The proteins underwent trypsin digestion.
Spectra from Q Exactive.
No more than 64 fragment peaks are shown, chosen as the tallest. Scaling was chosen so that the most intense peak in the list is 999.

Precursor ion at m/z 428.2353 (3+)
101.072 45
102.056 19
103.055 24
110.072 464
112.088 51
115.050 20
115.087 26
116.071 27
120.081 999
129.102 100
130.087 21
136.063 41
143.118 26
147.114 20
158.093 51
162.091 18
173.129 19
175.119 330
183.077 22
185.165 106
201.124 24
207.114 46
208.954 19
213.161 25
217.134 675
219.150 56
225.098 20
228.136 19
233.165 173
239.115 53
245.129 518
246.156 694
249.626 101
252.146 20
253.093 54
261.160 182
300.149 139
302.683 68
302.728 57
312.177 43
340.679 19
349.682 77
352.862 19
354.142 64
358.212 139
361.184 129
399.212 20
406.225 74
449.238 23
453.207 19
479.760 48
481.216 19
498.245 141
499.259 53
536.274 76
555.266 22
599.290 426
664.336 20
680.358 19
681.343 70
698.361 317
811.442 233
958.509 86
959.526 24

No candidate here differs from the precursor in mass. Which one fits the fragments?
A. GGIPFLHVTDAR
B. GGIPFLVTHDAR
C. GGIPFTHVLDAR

Option: B; peptide: GGIPFLVTHDAR.

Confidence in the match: 99%
What each peak is: imm. H at 110.07, imm. R-NH3 at 112.09, b2 at 115.05, imm. F at 120.08, y1-NH3 at 158.09, internal VT-CO at 173.13, y1 at 175.12, internal LV-CO at 185.17, internal VT at 201.12, internal LV at 213.16, internal PF-CO at 217.13, internal HD-CO at 225.10, b3 at 228.14, internal FL-CO at 233.17, internal TH at 239.12, internal PF at 245.13, y2 at 246.16, y4^2 at 249.63, internal HD at 253.09, internal FL at 261.16, y5^2 at 300.15, y6-H2O^2 at 340.68, y6^2 at 349.68, internal THD at 354.14, internal IPF at 358.21, y3 at 361.18, y7^2 at 406.23, internal VTHD at 453.21, y8^2 at 479.76, y4-NH3 at 481.22, y4 at 498.25, y5 at 599.29, y6 at 698.36, y7 at 811.44, y8 at 958.51